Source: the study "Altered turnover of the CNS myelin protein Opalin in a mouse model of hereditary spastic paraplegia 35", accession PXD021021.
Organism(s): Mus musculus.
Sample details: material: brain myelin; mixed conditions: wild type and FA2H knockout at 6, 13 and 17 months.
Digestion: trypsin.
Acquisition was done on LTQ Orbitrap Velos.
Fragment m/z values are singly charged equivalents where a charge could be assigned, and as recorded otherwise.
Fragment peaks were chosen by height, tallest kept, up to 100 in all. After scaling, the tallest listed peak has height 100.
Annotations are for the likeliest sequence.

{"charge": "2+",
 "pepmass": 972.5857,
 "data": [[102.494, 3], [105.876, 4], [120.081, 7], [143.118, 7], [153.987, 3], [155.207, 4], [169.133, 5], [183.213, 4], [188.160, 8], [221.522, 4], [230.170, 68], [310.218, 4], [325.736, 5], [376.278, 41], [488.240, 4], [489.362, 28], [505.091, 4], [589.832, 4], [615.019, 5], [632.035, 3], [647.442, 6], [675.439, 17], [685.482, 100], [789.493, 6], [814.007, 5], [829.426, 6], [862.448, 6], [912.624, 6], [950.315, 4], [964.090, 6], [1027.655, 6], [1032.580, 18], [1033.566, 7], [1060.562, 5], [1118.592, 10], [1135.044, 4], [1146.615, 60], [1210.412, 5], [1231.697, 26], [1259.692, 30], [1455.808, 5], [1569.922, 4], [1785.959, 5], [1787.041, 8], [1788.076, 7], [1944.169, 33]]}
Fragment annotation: 685.482 = y(4), 230.170 = intact tag, 1146.615 = b(9), 376.278 = y(1), 1944.169 = precursor, 1259.692 = b(10), 489.362 = y(2), 1032.580 = b(8), 675.439 = b(4), 143.118 = a(2), 120.081 = immonium F, 789.493 = b(6), 964.090 = precursor-NH3 2+, 1027.655 = y(7), 912.624 = y(6), 1455.808 = b(12), 814.007 = y(11) 2+
Best match: AVFK(+229.16)GGQDNIPVLK(+229.16)
Confidence in the match: 99%
Modified residues: a TMT 6/10/11-plex tag on K4 and a TMT 6/10/11-plex tag on K14 | Error: -2.1 ppm | Intensity explained: 72% | Cleavages seen: 9 of 13 | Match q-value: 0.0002 | Organism: Mus musculus | Order not fixed by the main ion series: A1-F3, P11-V12